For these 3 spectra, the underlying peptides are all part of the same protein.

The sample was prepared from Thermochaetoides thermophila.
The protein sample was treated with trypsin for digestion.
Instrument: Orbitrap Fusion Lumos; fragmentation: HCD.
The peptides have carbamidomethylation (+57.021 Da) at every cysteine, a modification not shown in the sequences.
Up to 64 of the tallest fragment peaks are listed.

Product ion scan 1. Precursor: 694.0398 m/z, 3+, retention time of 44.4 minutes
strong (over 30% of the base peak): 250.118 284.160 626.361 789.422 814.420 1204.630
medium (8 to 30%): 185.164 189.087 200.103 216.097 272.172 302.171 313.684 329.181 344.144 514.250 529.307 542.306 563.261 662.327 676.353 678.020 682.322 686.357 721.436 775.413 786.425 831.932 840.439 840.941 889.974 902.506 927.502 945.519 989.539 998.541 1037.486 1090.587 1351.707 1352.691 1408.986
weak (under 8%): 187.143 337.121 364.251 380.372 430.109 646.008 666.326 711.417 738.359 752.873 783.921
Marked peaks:
y4	529.307
y5 +P	626.361
y5(2+)	313.684
y6 +Y	789.422
y7 +L	902.506
y8 +S	989.539
y9 +T	1090.587
y10 +N	1204.630
y11 +F	1351.707
y11(2+)	676.353
y14(2+) +NTL	840.439
y15(2+) +V	889.974
b2 +ST	189.087
b3 +L	302.171
y14-NH3(2+)	831.932
b3-H2O	284.160
int(NT)	216.097
int(NTL)	329.181
y14(2+) M+1	840.941
Candidate: STLVNTLFNTSLYPPKER, 0.99

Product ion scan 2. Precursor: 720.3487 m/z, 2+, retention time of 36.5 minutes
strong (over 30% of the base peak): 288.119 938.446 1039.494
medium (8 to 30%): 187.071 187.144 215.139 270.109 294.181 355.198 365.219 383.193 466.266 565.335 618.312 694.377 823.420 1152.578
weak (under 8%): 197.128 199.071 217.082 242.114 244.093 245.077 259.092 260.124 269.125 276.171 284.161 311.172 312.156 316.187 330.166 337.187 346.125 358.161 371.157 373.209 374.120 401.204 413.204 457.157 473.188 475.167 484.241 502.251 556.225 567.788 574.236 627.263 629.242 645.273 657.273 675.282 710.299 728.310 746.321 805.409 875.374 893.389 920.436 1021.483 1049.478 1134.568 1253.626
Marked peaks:
y2 +FK	294.181
y3 +A	365.219
y4 +T	466.266
y5 +V	565.335
y6 +E	694.377
y7 +E	823.420
y8 +D	938.446
y9 +T	1039.494
y10 +L	1152.578
y11 +T	1253.626
b2 +AD	187.071
b3 +T	288.119
b4 +L	401.204
b5 +T	502.251
b7 +DE	746.321
y2-H2O	276.171
y7-H2O	805.409
y8-H2O	920.436
y9-H2O	1021.483
y10-H2O	1134.568
y10-H2O(2+)	567.788
y11-H2O(2+)	618.312
b3-H2O	270.109
b4-H2O	383.193
b5-H2O	484.241
b7-H2O	728.310
a3	260.124
a4	373.209
int(TL-CO)	187.144
int(TL-H2O)	197.128
int(DT-H2O)	199.071
int(TL)	215.139
int(DT)	217.082
int(DE)	245.077
int(EE)	259.092
int(DTL-H2O)	312.156
int(TLT)	316.187
int(DTL)	330.166
int(TDE)	346.125
int(EEV)	358.161
int(DEE)	374.120
int(DEEV)	473.188
int(TDEE)	475.167
Candidate: ADTLTDEEVTAFK, 0.99

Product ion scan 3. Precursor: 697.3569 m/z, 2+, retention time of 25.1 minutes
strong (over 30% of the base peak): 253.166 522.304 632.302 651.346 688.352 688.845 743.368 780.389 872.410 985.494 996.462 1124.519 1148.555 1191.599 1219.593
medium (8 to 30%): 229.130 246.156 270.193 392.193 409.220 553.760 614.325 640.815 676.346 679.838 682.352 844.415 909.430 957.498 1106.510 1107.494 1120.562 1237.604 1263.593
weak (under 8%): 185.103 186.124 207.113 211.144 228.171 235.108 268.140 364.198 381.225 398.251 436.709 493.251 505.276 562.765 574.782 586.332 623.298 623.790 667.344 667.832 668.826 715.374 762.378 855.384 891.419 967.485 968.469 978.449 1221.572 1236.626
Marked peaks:
y2 +AR	246.156
y3 +Y	409.220
y4 +L	522.304
y5 +E	651.346
y6 +E	780.389
y7 +E	909.430
y8 +S	996.462
y9 +Q	1124.519
y9(2+)	562.765
y10(2+) +R	640.815
b2 +LR	270.193
b3 +Q	398.251
b5 +SE	614.325
b6 +E	743.368
b7 +E	872.410
b7(2+)	436.709
b8 +L	985.494
b8(2+)	493.251
b9 +Y	1148.555
b9(2+)	574.782
b10 +A	1219.593
y2-NH3	229.130
y3-NH3	392.193
y4-NH3	505.276
y6-H2O	762.378
y7-H2O	891.419
y8-H2O	978.449
y9-H2O	1106.510
y9-NH3	1107.494
y9-H2O(2+)	553.760
y10-NH3	1263.593
y10-NH3(2+)	632.302
b2-NH3	253.166
b3-NH3	381.225
b7-NH3	855.384
b8-H2O	967.485
b8-NH3	968.469
a5	586.332
a6	715.374
a7	844.415
a8	957.498
a9	1120.562
a10	1191.599
precursor-H2O(2+)	688.352
precursor-NH3(2+)	688.845
int(YA-CO)	207.113
int(YA)	235.108
Candidate: LRQSEEELYAR, 0.99

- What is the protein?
  Septin-like protein (CTHT_0032480, G0S572, Chaetomium thermophilum).

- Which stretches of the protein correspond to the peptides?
  STLVNTLFNTSLYPPKER (221-238), ADTLTDEEVTAFK (355-367), LRQSEEELYAR (530-540).

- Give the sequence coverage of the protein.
  They cover 42 of 580 residues (7%).